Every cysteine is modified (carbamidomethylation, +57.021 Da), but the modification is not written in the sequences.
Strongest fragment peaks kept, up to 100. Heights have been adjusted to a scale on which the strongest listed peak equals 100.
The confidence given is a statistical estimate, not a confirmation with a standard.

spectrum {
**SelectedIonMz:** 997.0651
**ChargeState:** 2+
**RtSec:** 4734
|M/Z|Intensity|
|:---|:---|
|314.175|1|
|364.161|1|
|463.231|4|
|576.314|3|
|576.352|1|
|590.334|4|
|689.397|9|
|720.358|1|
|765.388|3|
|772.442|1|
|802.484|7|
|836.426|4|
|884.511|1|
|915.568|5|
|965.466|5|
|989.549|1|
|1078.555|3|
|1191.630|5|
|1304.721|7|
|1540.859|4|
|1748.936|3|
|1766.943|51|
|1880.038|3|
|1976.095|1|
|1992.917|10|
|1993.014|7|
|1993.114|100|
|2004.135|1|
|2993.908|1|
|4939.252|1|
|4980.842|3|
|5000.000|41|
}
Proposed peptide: IIPEHVIILEASNEFLR
Est. probability: 0.99
Molecular formula: C92H149N23O26 | Share of listed intensity explained: 75% | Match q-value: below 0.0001 | Precursor neutral mass: 1992.116 Da | Residues the ladder does not order: P3-E4, S12-R17
Ions assigned: internal PEH at 364.161; internal PEHV at 463.231; internal PEHVI at 576.314; b5 at 590.334; b6 at 689.397; y6 at 765.388; b7 at 802.484; y7 at 836.426; b8 at 915.568; y8 at 965.466; y9 at 1078.555; y10 at 1191.630; y11 at 1304.721; y13 at 1540.859; y15-H2O at 1748.936; y15 at 1766.943; y16 at 1880.038; p at 1993.114

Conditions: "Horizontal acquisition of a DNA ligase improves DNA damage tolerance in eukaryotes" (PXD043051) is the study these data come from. Sample organism: Adineta vaga. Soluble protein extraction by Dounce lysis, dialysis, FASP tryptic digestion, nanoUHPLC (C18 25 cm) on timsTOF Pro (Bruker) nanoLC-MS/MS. The sample: material: whole animal soluble protein extract. enzyme=trypsin. Note that the instrument was timsTOF Pro.